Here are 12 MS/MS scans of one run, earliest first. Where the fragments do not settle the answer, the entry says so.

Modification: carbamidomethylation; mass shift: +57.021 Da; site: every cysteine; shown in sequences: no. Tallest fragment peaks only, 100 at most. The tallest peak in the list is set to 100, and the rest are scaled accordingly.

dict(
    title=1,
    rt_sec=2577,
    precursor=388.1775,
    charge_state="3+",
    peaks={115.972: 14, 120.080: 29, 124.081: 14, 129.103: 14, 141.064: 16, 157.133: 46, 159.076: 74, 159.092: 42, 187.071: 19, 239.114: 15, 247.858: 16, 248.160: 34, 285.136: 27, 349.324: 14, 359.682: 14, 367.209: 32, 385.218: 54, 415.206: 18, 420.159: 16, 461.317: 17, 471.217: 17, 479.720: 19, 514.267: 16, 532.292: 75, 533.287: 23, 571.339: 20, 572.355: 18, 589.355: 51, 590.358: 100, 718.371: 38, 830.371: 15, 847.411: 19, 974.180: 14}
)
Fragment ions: 120.080 -> imm F, 129.103 -> y(1)-H2O, 159.076 -> a(2), 159.092 -> imm W, 187.071 -> b(2), 239.114 -> int. HT, 248.160 -> y(2), 285.136 -> int. FH, 359.682 -> y(5)++, 367.209 -> y(3)-H2O, 385.218 -> y(3), 415.206 -> y(6)-H2O++, 471.217 -> int. WFH, 479.720 -> y(7)-H2O++, 532.292 -> y(4), 718.371 -> y(5), 830.371 -> y(6)-NH3, 847.411 -> y(6)
Possible identities: {"DAEEWFHTK": 0.99}
Molecular formula: C53H71N13O17

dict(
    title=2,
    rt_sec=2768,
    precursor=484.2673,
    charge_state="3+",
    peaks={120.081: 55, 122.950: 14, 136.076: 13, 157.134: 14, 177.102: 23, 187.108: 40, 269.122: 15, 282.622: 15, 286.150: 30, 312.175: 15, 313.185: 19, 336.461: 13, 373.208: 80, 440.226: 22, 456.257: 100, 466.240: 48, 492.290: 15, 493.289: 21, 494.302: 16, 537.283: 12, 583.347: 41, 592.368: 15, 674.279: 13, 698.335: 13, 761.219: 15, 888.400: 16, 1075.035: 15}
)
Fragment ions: 157.134 -> a(2), 187.108 -> y(3)++, 313.185 -> b(3), 373.208 -> y(3), 583.347 -> y(5)
Possible identities: {"ALQALQNEPIPEK": 0.85}
Molecular formula: C64H107N17O21

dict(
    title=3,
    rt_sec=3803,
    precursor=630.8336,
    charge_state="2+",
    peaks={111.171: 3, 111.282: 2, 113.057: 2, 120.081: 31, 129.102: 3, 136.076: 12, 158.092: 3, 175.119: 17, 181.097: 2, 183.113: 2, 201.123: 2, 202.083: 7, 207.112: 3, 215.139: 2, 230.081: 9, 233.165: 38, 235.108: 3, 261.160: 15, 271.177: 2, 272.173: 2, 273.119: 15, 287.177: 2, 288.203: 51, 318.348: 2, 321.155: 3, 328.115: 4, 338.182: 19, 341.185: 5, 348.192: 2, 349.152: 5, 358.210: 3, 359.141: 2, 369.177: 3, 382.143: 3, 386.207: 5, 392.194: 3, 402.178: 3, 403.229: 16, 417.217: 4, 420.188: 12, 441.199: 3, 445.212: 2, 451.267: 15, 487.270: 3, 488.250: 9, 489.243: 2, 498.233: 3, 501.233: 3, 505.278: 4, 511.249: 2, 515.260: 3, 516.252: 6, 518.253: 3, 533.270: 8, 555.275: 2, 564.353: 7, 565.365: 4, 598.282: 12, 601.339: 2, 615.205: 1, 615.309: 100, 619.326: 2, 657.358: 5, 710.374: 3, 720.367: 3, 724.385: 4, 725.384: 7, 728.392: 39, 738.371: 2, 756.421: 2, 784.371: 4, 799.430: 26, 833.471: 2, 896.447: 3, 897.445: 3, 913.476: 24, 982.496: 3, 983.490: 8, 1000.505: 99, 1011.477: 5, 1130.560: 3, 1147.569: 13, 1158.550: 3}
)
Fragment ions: 120.081 -> imm F, 158.092 -> y(1)-NH3, 175.119 -> y(1), 202.083 -> int. SN, 207.112 -> int. FS-CO, 233.165 -> a(2), 235.108 -> int. FS, 261.160 -> b(2), 271.177 -> y(2)-NH3, 273.119 -> int. SNA, 288.203 -> y(2), 328.115 -> int. PDD, 348.192 -> b(3), 349.152 -> int. FSN, 386.207 -> y(3)-NH3, 403.229 -> y(3), 420.188 -> int. FSNA, 441.199 -> int. LPDD, 445.212 -> b(4)-NH3, 501.233 -> y(4)-NH3, 505.278 -> a(5), 515.260 -> b(5)-H2O, 518.253 -> y(4), 533.270 -> b(5), 598.282 -> y(5)-NH3, 615.309 -> y(5), 728.392 -> y(6), 799.430 -> y(7), 896.447 -> y(8)-NH3, 897.445 -> y(8)-NH3 isotope, 913.476 -> y(8), 982.496 -> y(9)-H2O, 1000.505 -> y(9), 1147.569 -> y(10)
Possible identities: {"IFSNALPDDLR": 0.99}
Molecular formula: C56H89N15O18

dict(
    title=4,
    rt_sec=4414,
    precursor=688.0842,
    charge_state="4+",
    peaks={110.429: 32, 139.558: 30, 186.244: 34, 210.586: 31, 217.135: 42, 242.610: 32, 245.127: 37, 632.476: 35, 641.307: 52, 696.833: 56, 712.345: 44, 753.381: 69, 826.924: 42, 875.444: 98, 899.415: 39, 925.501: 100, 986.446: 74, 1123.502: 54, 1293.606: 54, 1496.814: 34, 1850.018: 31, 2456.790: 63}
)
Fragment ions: 245.127 -> y(2)-NH3, 641.307 -> b(5), 696.833 -> y(12)++, 712.345 -> b(6), 753.381 -> y(13)++, 826.924 -> y(14)++, 875.444 -> y(15)++, 899.415 -> y(7), 986.446 -> y(8), 1123.502 -> y(9), 1293.606 -> y(11)
Possible identities: {"HVFEQASSNPFLVGLHSCFQTTSR": 0.90}
Molecular formula: C121H181N35O37S

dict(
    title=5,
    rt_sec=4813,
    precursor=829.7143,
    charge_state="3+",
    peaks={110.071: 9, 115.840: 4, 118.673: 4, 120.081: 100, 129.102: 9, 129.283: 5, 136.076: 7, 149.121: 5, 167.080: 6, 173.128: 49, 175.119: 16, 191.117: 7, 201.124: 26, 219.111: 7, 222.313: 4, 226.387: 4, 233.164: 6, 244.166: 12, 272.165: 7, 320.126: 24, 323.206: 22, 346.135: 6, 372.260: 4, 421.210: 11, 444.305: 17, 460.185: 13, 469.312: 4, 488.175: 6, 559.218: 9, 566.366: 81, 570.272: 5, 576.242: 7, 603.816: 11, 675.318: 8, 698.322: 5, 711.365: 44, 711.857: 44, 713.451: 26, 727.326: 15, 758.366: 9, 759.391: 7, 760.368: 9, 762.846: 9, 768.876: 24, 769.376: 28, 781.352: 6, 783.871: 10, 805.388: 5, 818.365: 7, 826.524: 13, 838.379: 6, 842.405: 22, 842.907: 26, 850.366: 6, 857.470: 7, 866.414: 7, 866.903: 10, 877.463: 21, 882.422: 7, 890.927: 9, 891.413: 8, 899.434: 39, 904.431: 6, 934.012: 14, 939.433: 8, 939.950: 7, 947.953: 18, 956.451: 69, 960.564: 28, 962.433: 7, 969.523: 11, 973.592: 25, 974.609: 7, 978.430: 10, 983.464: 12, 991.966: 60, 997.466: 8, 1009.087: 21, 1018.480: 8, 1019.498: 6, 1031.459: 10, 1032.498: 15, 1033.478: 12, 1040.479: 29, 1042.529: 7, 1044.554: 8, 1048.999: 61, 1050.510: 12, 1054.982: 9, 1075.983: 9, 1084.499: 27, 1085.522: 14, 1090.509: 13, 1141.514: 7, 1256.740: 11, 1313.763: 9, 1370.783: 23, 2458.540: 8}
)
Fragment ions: 120.081 -> imm F, 175.119 -> y(1), 191.117 -> int. FA-CO, 219.111 -> int. FA, 320.126 -> b(3), 444.305 -> y(3), 488.175 -> b(5)-NH3, 559.218 -> b(6)-NH3, 576.242 -> b(6), 603.816 -> y(10)++, 711.365 -> y(12)++, 758.366 -> y(6)-NH3, 760.368 -> y(13)-NH3++, 768.876 -> y(13)++, 769.376 -> y(13)++ isotope, 842.405 -> y(14)++, 842.907 -> y(14)++ isotope, 890.927 -> y(15)-NH3++, 899.434 -> y(15)++, 947.953 -> y(16)-NH3++, 956.451 -> y(16)++, 983.464 -> y(17)-NH3++, 991.966 -> y(17)++, 1040.479 -> y(18)-NH3++, 1042.529 -> y(9)-NH3, 1048.999 -> y(18)++, 1075.983 -> y(19)-NH3++, 1084.499 -> y(19)++
Possible identities: {"GDFANANNFDNTFGQVSEDLRR": 0.99}
Molecular formula: C105H155N33O38

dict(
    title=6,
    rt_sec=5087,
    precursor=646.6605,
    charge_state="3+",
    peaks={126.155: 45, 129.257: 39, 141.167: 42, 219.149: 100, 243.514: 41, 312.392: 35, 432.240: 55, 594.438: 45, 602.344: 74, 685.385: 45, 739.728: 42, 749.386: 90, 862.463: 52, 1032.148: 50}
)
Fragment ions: 219.149 -> a(2), 432.240 -> y(4), 602.344 -> y(6), 685.385 -> y(7)-CH4SO, 749.386 -> y(7), 862.463 -> y(8)
Possible identities: {"FVGGSGQVSEQIM(ox)GLLGDK": 0.60}

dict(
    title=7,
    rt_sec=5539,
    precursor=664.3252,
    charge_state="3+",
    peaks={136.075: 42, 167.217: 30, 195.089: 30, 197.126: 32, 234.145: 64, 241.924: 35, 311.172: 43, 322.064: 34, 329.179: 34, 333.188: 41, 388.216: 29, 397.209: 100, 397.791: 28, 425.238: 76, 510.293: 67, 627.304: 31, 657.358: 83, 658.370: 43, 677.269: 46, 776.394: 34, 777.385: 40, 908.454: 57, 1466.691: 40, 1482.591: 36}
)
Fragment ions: 136.075 -> imm Y, 234.145 -> y(2), 311.172 -> b(3)-H2O, 329.179 -> b(3), 397.209 -> y(3), 425.238 -> int. PVLD, 510.293 -> y(4), 657.358 -> y(5), 1466.691 -> y(12)
Possible identities: {"NTLPVLDSDESYFLYSK": 0.90}
Molecular formula: C91H135N19O31

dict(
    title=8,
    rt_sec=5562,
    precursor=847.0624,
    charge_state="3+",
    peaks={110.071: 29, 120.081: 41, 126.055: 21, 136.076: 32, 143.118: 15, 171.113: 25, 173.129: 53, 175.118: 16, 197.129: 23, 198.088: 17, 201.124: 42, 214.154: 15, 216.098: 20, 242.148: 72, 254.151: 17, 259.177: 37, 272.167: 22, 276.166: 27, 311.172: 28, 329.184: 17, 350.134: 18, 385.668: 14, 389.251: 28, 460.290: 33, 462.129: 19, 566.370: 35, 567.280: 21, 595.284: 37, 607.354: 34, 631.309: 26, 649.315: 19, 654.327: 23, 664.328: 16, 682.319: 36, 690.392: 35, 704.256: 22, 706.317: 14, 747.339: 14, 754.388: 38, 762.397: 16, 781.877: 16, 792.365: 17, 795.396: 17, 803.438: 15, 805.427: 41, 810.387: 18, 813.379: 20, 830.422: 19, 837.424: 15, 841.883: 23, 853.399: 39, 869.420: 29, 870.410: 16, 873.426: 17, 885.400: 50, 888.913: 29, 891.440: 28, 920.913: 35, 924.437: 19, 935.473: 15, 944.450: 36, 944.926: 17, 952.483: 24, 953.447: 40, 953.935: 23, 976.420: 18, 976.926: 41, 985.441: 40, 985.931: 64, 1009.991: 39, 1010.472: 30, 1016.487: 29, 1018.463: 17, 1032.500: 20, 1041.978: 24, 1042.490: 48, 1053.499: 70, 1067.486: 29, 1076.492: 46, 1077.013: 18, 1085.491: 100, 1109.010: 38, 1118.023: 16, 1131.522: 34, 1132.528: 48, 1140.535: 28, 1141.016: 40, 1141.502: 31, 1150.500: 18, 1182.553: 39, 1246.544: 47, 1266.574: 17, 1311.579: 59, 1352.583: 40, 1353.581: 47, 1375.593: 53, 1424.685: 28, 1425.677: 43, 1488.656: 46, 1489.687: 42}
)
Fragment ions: 110.071 -> imm H, 120.081 -> imm F, 175.118 -> y(1), 198.088 -> int. ASG-H2O, 214.154 -> a(3), 216.098 -> int. ASG, 242.148 -> b(3), 276.166 -> y(2), 311.172 -> int. LQS-H2O, 329.184 -> int. LQS, 389.251 -> y(3), 460.290 -> y(4), 607.354 -> y(5), 690.392 -> y(6)-CH4SO, 754.388 -> y(6), 805.427 -> y(7)-CH4SO, 813.379 -> y(13)++, 841.883 -> y(14)++, 853.399 -> y(15)-CH4SO++, 869.420 -> y(7), 885.400 -> y(15)++, 888.913 -> y(16)-CH4SO++, 920.913 -> y(16)++, 976.420 -> y(17)-H2O++, 976.926 -> y(17)-NH3++, 985.441 -> y(17)++, 1016.487 -> y(8), 1041.978 -> y(18)++, 1053.499 -> y(19)-CH4SO++, 1076.492 -> y(19)-H2O++, 1085.491 -> y(19)++, 1131.522 -> y(9), 1132.528 -> b(21)++, 1140.535 -> y(20)-H2O++, 1141.016 -> y(20)-NH3++, 1246.544 -> y(10), 1311.579 -> y(11)-CH4SO, 1375.593 -> y(11), 1488.656 -> y(12)
Possible identities: {"AGLQSLEASGHLEDDFDM(ox)FALTR": 0.99}
Molecular formula: C109H167N29O39S

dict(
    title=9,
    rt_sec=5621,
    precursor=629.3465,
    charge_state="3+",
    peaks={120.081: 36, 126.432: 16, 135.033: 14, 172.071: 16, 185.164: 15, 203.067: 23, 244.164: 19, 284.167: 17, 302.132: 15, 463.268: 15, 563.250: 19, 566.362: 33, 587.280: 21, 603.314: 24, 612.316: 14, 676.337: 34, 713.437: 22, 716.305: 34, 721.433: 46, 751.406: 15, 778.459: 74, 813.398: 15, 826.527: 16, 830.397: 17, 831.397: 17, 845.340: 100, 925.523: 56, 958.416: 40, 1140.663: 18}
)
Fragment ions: 120.081 -> imm F, 284.167 -> y(2), 463.268 -> y(8)++, 563.250 -> b(5), 676.337 -> b(6), 721.433 -> y(6), 778.459 -> y(7), 830.397 -> b(8)-H2O, 831.397 -> b(8)-NH3, 925.523 -> y(8)
Possible identities: {"M(ox)TSLNLATIFGPNLLHK": 0.90}
Molecular formula: C85H140N22O24S

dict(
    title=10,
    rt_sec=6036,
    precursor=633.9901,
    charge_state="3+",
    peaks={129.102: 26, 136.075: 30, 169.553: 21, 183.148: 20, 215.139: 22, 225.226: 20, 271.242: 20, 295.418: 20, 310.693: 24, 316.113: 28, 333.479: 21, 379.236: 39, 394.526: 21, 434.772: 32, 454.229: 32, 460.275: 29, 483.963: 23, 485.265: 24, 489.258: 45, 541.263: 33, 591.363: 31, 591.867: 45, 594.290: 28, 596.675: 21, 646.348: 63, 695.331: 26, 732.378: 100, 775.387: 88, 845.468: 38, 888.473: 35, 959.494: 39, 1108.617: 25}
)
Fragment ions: 129.102 -> y(1)-H2O, 316.113 -> int. EAD, 454.229 -> b(4), 460.275 -> y(4), 541.263 -> b(5), 594.290 -> b(6)-H2O, 646.348 -> y(6), 695.331 -> b(7)-H2O, 775.387 -> y(7), 888.473 -> y(8), 959.494 -> y(9)
Possible identities: {"(pyro)-QTLQSATVEAIEADEAIK": 0.90}
Molecular formula: C81H134N20O32

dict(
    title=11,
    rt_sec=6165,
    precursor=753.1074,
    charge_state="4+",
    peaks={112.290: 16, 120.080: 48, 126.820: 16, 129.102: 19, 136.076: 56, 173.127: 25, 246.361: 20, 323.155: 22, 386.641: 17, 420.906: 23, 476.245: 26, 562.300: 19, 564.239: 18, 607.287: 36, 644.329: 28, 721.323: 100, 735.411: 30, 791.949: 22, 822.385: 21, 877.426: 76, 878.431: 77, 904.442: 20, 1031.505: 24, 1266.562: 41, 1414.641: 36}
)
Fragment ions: 120.080 -> imm F, 136.076 -> imm Y, 476.245 -> y(4), 607.287 -> y(5), 644.329 -> b(6), 721.323 -> y(6), 877.426 -> y(8), 878.431 -> y(8) isotope, 1266.562 -> b(11)
Possible identities: {"SKDVVDYSEENFAIVFAAM(ox)GVNMETAR": 0.60}

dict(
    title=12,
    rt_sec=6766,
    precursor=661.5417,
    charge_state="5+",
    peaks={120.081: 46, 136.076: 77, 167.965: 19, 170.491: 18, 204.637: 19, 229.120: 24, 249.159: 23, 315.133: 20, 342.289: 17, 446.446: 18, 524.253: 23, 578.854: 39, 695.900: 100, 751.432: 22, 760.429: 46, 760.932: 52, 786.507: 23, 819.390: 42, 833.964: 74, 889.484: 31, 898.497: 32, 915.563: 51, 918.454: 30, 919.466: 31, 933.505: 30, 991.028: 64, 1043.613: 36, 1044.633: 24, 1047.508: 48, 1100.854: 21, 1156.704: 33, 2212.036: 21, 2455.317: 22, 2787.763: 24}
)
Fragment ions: 120.081 -> imm F, 136.076 -> imm Y, 229.120 -> int. VE, 524.253 -> b(9)++, 578.854 -> y(9)++, 695.900 -> y(11)++, 751.432 -> y(12)-H2O++, 760.429 -> y(12)++, 760.932 -> y(12)++ isotope, 786.507 -> y(6), 819.390 -> b(7), 833.964 -> y(13)++, 889.484 -> y(14)-NH3++, 915.563 -> y(7), 918.454 -> b(8), 933.505 -> y(15)++, 991.028 -> y(16)++, 1043.613 -> y(8), 1047.508 -> b(9), 1156.704 -> y(9)
Possible identities: {"DDSYKPIVEYIDAQFEAYLQEELKIKR": 0.90}
Molecular formula: C151H231N35O48

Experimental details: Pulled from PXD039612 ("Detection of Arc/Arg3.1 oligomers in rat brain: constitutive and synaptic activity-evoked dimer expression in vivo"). Species: Rattus norvegicus. Proteins were subjected to digestion with trypsin. Measured on Orbitrap Exploris 480 (HCD).